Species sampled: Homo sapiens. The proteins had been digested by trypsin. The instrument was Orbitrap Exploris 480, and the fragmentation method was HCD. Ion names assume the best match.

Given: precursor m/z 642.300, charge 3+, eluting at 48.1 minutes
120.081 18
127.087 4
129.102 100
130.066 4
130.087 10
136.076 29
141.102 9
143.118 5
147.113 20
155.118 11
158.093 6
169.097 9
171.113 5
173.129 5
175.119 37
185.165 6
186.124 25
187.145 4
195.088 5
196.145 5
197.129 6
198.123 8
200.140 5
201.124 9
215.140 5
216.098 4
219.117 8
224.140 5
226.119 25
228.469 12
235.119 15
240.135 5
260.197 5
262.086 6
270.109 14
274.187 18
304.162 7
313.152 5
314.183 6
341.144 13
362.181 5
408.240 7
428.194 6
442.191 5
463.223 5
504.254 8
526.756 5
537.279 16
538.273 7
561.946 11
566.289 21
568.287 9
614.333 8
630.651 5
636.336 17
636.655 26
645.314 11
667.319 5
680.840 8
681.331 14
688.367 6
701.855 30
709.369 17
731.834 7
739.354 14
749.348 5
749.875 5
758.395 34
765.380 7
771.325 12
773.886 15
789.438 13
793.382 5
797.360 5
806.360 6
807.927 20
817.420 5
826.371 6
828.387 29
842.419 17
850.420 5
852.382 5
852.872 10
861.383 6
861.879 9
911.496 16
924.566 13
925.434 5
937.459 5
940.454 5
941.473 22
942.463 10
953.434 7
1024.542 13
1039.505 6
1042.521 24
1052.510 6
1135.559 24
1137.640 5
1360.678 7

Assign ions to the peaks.
y1: 175.119
y2: 274.187
y4: 566.289
y6: 828.387
y7: 941.473
y8: 1042.521
y13++: 806.360
b2: 186.124
b3: 314.183
b8++: 442.191
y1-NH3: 158.093
y11-H2O++: 667.319
y12-H2O++: 731.834
y13-H2O++: 797.360
y14-H2O++: 861.383
y14-NH3++: 861.879
y15-H2O++: 925.434
b2-NH3: 169.097
b4-NH3: 428.194
F immonium: 120.081
Y immonium: 136.076

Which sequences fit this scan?
GKQMEDGHTLFDYEVR
How sure: confident, 99%

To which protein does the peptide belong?
E3 ubiquitin-protein ligase UHRF1 (UHRF1, Q96T88), residues 49 to 64.

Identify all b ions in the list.
b2, b3 and b8.

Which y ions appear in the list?
y1, y2, y4, y6, y7, y8 and y13.

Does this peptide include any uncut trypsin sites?
1, located after K2.